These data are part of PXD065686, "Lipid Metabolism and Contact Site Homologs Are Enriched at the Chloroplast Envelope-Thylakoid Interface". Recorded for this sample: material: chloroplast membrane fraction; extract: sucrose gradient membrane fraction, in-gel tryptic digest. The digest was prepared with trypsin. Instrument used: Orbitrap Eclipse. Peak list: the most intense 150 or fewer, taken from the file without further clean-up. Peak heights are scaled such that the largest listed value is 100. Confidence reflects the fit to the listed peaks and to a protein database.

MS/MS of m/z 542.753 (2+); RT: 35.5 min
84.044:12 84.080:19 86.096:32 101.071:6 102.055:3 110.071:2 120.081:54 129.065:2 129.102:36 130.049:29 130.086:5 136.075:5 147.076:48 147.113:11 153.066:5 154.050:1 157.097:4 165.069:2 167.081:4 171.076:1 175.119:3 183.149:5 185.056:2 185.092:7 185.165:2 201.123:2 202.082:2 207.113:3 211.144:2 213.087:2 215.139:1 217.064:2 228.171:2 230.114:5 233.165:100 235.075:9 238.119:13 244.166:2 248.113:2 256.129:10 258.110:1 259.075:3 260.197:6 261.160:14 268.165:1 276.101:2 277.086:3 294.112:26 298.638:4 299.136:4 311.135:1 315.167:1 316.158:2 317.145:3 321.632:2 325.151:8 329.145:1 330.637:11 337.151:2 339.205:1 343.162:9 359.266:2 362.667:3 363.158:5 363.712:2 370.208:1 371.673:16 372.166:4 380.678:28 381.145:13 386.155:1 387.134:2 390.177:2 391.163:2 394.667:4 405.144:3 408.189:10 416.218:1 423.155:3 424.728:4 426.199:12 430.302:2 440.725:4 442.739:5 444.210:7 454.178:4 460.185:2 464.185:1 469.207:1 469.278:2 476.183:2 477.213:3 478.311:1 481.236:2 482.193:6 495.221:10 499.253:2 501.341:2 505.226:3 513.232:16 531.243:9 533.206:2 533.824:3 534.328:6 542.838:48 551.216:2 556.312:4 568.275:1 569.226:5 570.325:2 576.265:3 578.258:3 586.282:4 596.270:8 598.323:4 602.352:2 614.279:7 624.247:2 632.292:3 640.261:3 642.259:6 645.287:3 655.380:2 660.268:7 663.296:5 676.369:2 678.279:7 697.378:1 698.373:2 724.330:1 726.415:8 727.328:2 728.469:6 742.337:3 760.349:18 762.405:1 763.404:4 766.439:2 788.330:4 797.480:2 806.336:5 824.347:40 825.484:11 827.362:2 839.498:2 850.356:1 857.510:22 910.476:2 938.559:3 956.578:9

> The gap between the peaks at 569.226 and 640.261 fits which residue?
Observed difference: 71.035. Matching residue: alanine (A). Residue mass: 71.037.

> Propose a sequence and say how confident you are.
FIPSASTSM[Oxidation]Q
ID confidence: 99%
Other possibilities: none

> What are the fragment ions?
84.044,immonium Q-17
86.096,immonium L/I
101.071,immonium Q
120.081,immonium F
129.065,y1-18
130.049,y1-17
147.076,y1
157.097,int(PS-28)
167.081,int(PS-18)
183.149,int(IP-28)
185.092,int(PS)
211.144,int(IP)
217.064,int(SM[Oxidation]-18)
230.114,y2-64
233.165,a2
235.075,int(SM[Oxidation])
238.119,int(PSA-18)
256.129,int(PSA)
261.160,b2
276.101,y2-18
277.086,y2-17
294.112,y2
317.145,y3-64
343.162,int(PSAS)
381.145,y3
423.155,int(STSM[Oxidation])
444.210,int(PSAST)
464.185,y4-18
482.193,y4
505.226,y5-64
531.243,int(PSASTS)
551.216,y5-18
569.226,y5
576.265,y6-64
640.261,y6
663.296,y7-64
760.349,y8-64
806.336,y8-18
824.347,y8
Probable second peptide in the scan: KVEGGIAAVIK (2+, m/z 542.84): y1 147.113, b2 228.171, y2 260.197, y3 359.266, y4 430.302, y5 501.341, b7 655.380, b8 726.415, y8 728.469, b9 825.484, y9 857.510, y10 956.578